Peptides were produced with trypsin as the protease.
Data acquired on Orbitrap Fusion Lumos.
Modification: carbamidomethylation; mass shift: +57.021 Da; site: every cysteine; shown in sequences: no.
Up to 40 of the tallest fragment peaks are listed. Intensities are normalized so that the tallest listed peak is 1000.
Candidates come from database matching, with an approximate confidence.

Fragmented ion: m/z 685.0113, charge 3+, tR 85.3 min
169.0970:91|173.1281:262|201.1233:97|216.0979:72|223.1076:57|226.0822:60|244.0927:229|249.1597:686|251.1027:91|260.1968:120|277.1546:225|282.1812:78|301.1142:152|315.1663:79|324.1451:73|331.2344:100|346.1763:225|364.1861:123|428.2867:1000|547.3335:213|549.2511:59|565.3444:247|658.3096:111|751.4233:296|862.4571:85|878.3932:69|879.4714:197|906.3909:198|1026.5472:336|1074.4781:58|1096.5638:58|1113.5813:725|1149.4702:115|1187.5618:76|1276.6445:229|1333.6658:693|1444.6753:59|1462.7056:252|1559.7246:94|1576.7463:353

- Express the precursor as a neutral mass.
  Applying (m/z − 1.00728) × 3 yields 2052.012 Da.

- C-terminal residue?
  It is lysine (K).

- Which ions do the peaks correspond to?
  y(2) +IK = 260.1968; y(3) +A = 331.2344; y(4) +P = 428.2867; y(5) +H = 565.3444; y(6) +W = 751.4233; y(7) +Q = 879.4714; y(8) +F = 1026.5472; y(9) +S = 1113.5813; y(10) +Y = 1276.6445; y(11) +G = 1333.6658; y(12) +E = 1462.7056; y(13) +N = 1576.7463; b(2) +IY = 277.1546; b(3) +S = 364.1861; y(7)-NH3 = 862.4571; y(9)-NH3 = 1096.5638; y(13)-NH3 = 1559.7246; b(3)-H2O = 346.1763; a(2) = 249.1597; internal PA = 169.0970; internal SI-CO = 173.1281; internal SI = 201.1233; internal NE-CO = 216.0979; internal YS-CO = 223.1076; internal NE-H2O = 226.0822; internal NE = 244.0927; internal YS = 251.1027; internal PAI = 282.1812; internal NEG = 301.1142; internal SIN = 315.1663; internal WH = 324.1451

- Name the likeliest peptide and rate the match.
  #1 IYSINEGYSFQWHPAIK, probability 99%

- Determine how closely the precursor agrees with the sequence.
  Calculated m/z: 685.0108; error: +0.8 ppm.

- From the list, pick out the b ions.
  b2 and b3.